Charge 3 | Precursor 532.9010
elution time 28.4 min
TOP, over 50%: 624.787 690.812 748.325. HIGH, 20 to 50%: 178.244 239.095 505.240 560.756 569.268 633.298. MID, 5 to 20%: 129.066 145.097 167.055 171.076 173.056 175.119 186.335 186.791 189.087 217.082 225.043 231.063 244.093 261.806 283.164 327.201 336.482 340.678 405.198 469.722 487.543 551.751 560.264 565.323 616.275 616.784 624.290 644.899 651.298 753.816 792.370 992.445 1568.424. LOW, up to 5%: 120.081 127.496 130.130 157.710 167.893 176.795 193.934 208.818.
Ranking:
* TDDQQAEEDYARR | secure, 99%
Modifications: none; Intensity explained: 68%; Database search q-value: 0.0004; Neutral mass: 1595.681 Da
Peaks accounted for:
y11(2+): 690.812
y12(2+): 748.325
y10-NH3(2+): 624.787
y10(2+): 633.298
y8(2+): 505.240
y9(2+): 569.268
y9-NH3(2+): 560.756
y4(2+): 283.164
b2: 217.082
a2: 189.087
y9-H2O(2+): 560.264
y1: 175.119
y7(2+): 469.722
y4: 565.323
int. DQ: 244.093
y10-H2O(2+): 624.290
y6-NH3: 792.370
y8-NH3: 992.445
y5(2+): 340.678
int. DD: 231.063
y6(2+): 405.198

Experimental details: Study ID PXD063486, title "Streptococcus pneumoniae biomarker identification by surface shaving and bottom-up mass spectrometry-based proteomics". The analysed material came from Streptococcus pneumoniae. Conditions of this sample: strain: CCUG 17113; material: intact cells (surface-shaved peptides); medium: Columbia agar with 5% horse blood; time: 18 h (stationary phase); extract: trypsin surface shaving; method: Orbitrap Fusion Lumos, DDA. The protease used was trypsin.